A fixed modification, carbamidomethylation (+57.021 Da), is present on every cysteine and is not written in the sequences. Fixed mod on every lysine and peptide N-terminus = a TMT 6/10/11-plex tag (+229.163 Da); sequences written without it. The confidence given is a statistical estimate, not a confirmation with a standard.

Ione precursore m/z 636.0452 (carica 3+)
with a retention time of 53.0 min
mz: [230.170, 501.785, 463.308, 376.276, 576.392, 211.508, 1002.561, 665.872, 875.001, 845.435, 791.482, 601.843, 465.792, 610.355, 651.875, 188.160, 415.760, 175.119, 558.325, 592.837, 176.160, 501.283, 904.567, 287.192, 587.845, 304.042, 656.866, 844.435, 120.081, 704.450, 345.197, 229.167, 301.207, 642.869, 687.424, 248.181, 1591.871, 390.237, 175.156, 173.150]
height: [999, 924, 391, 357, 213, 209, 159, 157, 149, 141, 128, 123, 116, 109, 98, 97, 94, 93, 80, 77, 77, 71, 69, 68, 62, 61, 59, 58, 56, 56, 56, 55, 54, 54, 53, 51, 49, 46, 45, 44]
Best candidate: GKGEGDLSQLSK - confident
Modifications: only the fixed ones
Formula: C74[13C]12H147N18[15N]3O26
Calculated monoisotopic mass: 1905.1140 Da
Mass error: -0.1 ppm
Peak identities:
ion	m/z
tag ion	230.170
b6²⁺	501.785
y2	463.308
y1	376.276
y3	576.392
b6	1002.561
b9²⁺	665.872
y5	791.482
b8²⁺	601.843
b4²⁺	415.760
b7²⁺	558.325
b8-H2O²⁺	592.837
y6	904.567
b1	287.192
b9-H2O²⁺	656.866
y4	704.450
y4-NH3	687.424

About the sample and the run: Sample from Mus musculus. Sample conditions: material: liver. Proteins were proteolysed with trypsin. Acquisition instrument: Q Exactive HF.